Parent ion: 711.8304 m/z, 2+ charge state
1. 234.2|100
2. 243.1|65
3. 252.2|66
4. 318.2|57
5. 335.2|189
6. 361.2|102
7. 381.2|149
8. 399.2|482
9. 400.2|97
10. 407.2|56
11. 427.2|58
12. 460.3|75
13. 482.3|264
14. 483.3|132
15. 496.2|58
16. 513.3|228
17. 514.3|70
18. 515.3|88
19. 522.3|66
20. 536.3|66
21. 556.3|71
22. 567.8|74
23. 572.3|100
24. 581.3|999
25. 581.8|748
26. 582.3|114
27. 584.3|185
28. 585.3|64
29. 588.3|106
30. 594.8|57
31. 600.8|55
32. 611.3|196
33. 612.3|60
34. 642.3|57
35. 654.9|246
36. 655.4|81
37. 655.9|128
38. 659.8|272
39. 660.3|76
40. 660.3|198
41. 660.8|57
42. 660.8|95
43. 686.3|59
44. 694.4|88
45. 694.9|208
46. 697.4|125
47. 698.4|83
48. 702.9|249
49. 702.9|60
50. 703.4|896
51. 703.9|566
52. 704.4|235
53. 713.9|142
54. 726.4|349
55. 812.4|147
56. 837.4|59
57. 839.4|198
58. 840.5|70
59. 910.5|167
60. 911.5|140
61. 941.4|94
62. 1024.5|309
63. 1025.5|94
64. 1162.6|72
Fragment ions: y10^2+ at 581.3, b3 at 399.2, y6 at 726.4, y9 at 1024.5, y4 at 482.3, precursor-18^2+ at 702.9, y11^2+ at 654.9, b4 at 513.3, y7 at 839.4, y5 at 611.3, y3 at 335.2, b5 at 584.3, y8 at 910.5, b3-18 at 381.2, b7 at 812.4, b6 at 697.4, b10^2+ at 588.3, a2 at 234.2, y10-18^2+ at 572.3, b3 13C at 400.2, b8 at 941.4, y9 13C at 1025.5, a5 at 556.3, b4 13C at 514.3, y7 13C at 840.5, b5 13C at 585.3, y5 13C at 612.3, b4-17 at 496.2, y3-17 at 318.2
Peptide candidates:
* NFHNAIDEFSTK: highly likely
PTMs: none
Chemical formula: C63H91N17O21
Theoretical neutral mass: 1421.6575 Da
Mass error: -7.9 ppm
Share of listed intensity explained: 51%
Protein's organism: Saccharomyces cerevisiae
Stretches of unproven order: T11-K12

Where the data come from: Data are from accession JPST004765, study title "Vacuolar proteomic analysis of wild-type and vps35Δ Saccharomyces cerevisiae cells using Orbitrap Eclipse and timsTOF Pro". The sample analysed here came from Saccharomyces cerevisiae. The sample: strain: BY4741; material: isolated vacuoles; genotype: vps35 deletion; time: stationary phase. Proteolytic enzyme: trypsin. Fragment m/z values are accurate only to about 0.5.